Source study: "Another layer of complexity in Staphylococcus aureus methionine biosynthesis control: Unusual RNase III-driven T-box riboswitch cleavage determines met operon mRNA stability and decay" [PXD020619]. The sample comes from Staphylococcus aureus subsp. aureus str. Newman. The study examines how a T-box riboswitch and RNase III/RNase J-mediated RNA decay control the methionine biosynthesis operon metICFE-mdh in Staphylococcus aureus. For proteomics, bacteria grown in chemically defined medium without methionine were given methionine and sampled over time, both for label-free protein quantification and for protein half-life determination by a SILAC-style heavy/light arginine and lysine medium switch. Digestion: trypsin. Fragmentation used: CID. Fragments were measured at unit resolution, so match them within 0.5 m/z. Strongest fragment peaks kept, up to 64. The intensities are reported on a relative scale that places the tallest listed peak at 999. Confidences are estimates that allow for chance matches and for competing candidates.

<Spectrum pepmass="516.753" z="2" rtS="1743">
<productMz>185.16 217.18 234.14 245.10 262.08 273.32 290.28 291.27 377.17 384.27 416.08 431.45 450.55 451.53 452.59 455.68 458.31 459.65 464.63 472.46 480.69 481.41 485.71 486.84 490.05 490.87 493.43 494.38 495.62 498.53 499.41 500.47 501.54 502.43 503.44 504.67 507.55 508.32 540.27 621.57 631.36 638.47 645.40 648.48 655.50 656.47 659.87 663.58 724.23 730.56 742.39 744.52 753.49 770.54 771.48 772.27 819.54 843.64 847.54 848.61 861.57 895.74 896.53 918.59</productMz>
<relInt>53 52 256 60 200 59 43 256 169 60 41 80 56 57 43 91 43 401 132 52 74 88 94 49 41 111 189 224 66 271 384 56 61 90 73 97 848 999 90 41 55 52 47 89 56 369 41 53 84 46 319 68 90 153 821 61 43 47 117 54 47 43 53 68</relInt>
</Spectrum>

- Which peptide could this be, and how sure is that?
  NFDYSDK[Label:13C(6)15N(2)]K[Label:13C(6)15N(2)]
Conf.: 0.99
Could also be: none close

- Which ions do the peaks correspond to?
  - parent-H2O^2, 507.55
- y_6, 771.48
- y_7^2, 459.65
- y_5, 656.47
- b_6, 742.39
- a_2, 234.14
- y_2, 291.27
- b_2, 262.08
- y_4, 493.43
- b_3, 377.17
- y_6-H2O, 753.49
- b_4, 540.27
- y_7, 918.59
- b_2-NH3, 245.10
- y_2-H2O, 273.32
- y_5-H2O, 638.47

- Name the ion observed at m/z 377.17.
  The peak at m/z 377.17 belongs to b_3, i.e. the first 3 residues (NFD), charge 1+.